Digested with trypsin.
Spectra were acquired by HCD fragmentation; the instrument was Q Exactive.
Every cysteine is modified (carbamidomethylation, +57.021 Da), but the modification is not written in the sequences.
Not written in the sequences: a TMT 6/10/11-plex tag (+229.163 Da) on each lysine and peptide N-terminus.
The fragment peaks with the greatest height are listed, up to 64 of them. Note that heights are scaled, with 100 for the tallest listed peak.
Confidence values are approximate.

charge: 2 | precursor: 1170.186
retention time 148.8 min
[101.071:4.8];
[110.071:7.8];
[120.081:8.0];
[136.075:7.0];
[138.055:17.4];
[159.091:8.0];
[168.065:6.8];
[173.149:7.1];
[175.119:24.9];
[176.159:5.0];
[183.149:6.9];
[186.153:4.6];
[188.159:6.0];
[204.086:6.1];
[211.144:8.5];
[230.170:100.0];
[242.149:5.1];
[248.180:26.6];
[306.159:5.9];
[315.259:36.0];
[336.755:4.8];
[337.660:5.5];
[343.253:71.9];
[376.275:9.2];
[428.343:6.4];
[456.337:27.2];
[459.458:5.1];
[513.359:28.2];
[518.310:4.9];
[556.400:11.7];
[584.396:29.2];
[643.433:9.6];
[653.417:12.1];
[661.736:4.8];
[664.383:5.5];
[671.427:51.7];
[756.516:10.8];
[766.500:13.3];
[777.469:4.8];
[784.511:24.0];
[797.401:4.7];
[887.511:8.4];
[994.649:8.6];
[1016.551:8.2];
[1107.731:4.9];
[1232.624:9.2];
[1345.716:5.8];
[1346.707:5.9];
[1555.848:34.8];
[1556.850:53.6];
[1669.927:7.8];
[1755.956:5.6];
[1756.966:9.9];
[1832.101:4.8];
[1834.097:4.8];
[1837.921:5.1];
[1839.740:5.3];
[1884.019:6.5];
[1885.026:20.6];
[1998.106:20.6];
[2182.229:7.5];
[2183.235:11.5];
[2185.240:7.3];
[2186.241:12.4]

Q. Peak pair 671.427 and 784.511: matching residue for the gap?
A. Taking the difference yields 113.084, in agreement with leucine or isoleucine (L/I), residue mass 113.084.

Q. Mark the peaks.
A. 175.119 y1 +R; 306.159 y2 +M; 518.310 y4 +LV; 887.511 y7 +QLQ; 1016.551 y8 +E; 1232.624 y10 +SE; 1345.716 y11 +L; 1555.848 y13 +PL; 1755.956 y15 +SL; 1884.019 y17 +GA; 343.253 b1 +L; 456.337 b2 +L; 513.359 b3 +G; 584.396 b4 +A; 671.427 b5 +S; 784.511 b6 +L; 994.649 b8 +PL; 1107.731 b9 +L; 653.417 b5-H2O; 766.500 b6-H2O; 315.259 a1; 428.343 a2; 556.400 a4; 643.433 a5; 756.516 a6; 183.149 internal LP-CO; 211.144 internal LP; 242.149 internal QL; 101.071 Imm-Q; 230.170 tag ion; 1556.850 y13 iso1; 1756.966 y15 iso1

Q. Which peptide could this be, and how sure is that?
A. LLGASLPLLSEEQLQLVMR
Conf.: probable